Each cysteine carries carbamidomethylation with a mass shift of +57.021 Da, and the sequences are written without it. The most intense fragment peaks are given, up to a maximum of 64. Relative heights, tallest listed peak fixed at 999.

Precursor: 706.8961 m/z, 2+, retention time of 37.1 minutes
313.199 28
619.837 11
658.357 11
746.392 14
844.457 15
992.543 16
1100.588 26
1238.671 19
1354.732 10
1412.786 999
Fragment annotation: y5 (658.357), y9 (1100.588), b3 +GVR (313.199), b11 (1238.671), b11²⁺ (619.837), prec (1412.786)
Shortlist: {"GVRPTLMSPIWR": "90%"}
Formula: C64H105N19O15S | Precursor mass error: +1.3 ppm | Share of listed intensity explained: 95% | Cleavages seen: 3 of 11 | Protein's organism: Caulobacter vibrioides | Observed mass: 1411.778 Da | Stretches of unproven order: G1-R3, P4-M7, S8-W11

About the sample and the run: Sampled organism(s): Caulobacter vibrioides NA1000. The sample: strain: NA1000; material: whole cells. Digestion of the proteins employed trypsin. The experiment used timsTOF Pro as its mass spectrometer.